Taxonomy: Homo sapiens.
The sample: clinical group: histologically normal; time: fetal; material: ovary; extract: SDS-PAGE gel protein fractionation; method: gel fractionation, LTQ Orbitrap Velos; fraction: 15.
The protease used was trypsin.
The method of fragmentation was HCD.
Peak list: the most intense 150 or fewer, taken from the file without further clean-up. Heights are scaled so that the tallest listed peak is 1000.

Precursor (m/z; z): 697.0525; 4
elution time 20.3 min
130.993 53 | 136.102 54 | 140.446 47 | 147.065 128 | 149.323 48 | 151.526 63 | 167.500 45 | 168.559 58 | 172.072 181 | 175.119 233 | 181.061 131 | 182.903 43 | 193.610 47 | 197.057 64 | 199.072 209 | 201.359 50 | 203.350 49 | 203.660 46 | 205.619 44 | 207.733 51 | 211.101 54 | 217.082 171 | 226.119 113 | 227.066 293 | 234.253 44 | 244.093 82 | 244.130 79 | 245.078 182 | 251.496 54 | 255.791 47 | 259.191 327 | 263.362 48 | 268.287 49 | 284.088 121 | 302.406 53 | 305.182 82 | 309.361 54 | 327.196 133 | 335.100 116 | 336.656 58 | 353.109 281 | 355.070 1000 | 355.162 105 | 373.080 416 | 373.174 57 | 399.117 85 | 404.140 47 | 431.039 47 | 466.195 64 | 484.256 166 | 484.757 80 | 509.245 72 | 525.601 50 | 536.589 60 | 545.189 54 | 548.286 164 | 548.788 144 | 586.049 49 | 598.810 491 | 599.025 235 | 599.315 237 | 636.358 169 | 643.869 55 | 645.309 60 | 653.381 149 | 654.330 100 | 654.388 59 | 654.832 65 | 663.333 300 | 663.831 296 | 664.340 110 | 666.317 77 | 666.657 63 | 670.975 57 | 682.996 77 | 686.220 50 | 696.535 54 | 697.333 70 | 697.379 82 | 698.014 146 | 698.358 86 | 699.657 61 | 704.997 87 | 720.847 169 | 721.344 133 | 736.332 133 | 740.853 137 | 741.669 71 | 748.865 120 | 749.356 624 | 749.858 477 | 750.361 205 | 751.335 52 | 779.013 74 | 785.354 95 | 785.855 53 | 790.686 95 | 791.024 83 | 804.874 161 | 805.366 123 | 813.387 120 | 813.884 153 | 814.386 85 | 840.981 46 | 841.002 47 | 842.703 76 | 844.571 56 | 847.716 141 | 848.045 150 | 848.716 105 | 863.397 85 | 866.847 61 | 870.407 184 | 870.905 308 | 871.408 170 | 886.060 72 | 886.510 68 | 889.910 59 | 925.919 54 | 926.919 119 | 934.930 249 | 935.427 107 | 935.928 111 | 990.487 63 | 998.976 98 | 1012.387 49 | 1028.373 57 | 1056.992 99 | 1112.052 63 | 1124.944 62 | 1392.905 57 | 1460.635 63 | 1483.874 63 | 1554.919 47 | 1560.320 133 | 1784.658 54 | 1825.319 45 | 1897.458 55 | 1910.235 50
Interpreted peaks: 175.12 y1, 653.38 y5, 327.20 y5++, 484.26 y8++, 548.29 y9++, 598.81 y10++, 663.33 y11++, 720.85 y12++, 749.36 y13++, 813.39 y14++, 870.41 y15++, 934.93 y16++, 998.98 y17++, 666.32 y17+++, 790.69 y20+++, 847.72 y22+++, 886.06 y23+++, 245.08 b2, 545.19 b5, 636.36 y5-NH3, 654.33 y11-H2O++, 740.85 y13-NH3++, 804.87 y14-NH3++, 925.92 y16-H2O++, 227.07 b2-H2O, 284.09 b3-H2O, 399.12 b4-NH3, 1028.37 b9-H2O, 217.08 a2, 172.07 GN internal, 226.12 PQ internal, 244.09 NE internal, 244.13 DK internal, 355.16 QQ[Deamidated]P internal, 373.17 EDK internal, 484.76 y8++ isotope, 548.79 y9++ isotope, 599.32 y10++ isotope, 654.39 y5 isotope, 654.83 y11-H2O++ isotope, 663.83 y11++ isotope, 666.66 y17+++ isotope, 721.34 y12++ isotope, 749.86 y13++ isotope, 750.36 y13++ 2nd isotope, 791.02 y20+++ isotope, 813.88 y14++ isotope, 814.39 y14++ 2nd isotope, 848.05 y22+++ isotope, 870.91 y15++ isotope, 871.41 y15++ 2nd isotope, 935.43 y16++ isotope, 935.93 y16++ 2nd isotope
Assignment: EDGNEEDKENQGDETQGQQ[Deamidated]PPQRR
How sure: about even
Close rivals: EDGNEEDKENQGDETQGQ[Deamidated]QPPQRR (about even)
Source protein: Y-box-binding protein 1 (YBX1, P67809)
Taxon: Homo sapiens
Observed mass: 2784.181 Da